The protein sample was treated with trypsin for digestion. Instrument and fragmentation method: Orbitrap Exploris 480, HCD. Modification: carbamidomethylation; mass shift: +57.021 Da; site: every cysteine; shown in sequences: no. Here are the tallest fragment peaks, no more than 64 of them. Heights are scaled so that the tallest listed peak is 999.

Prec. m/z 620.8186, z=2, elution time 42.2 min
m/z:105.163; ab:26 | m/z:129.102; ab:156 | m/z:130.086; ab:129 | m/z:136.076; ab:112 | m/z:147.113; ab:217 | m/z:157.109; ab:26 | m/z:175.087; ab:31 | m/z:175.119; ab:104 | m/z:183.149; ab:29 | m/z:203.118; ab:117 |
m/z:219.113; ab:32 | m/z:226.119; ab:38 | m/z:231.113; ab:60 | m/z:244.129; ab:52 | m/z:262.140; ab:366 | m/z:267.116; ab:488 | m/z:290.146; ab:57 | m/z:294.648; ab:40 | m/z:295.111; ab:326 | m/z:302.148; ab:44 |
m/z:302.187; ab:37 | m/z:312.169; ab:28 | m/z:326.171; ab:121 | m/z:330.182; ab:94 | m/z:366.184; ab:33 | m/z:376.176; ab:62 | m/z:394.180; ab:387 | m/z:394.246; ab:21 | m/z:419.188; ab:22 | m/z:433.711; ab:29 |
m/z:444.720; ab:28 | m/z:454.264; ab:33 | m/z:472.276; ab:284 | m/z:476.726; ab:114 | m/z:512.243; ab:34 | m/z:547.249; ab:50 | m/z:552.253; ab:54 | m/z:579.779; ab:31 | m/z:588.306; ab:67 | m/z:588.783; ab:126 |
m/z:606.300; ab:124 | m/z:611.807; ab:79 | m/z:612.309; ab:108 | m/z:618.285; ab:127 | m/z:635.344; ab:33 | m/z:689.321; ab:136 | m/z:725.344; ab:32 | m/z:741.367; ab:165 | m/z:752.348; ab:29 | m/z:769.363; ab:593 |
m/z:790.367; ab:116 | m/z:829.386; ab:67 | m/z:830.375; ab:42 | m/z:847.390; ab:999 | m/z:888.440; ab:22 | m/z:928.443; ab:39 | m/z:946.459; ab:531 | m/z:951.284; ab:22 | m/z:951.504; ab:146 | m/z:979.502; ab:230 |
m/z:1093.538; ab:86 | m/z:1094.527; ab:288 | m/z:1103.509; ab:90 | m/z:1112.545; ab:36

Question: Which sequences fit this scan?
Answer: RGQYTYPLDK - confident

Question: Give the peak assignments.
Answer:
- y1, 147.113
- y2, 262.140
- y4, 472.276
- y5, 635.344
- b5, 606.300
- b6, 769.363
- b7(2+), 433.711
- b8, 979.502
- b9, 1094.527
- y1-H2O, 129.102
- y1-NH3, 130.086
- y2-H2O, 244.129
- y4-H2O, 454.264
- b5-H2O(2+), 294.648
- b6-H2O(2+), 376.176
- a6, 741.367
- a8, 951.504
- p-NH3(2+), 612.309
- internal-PLD, 326.171
- immonium Y, 136.076
Further peaks fit a co-eluting peptide: M(ox)FVGTAAQEDR (2+, m/z 620.78): y1 175.119, y2 290.146, b2 295.111, b3 394.180, y3 419.188, y4 547.249, b5 552.253, y5 618.285, y6 689.321, y7 790.367, y8 847.390, y9 946.459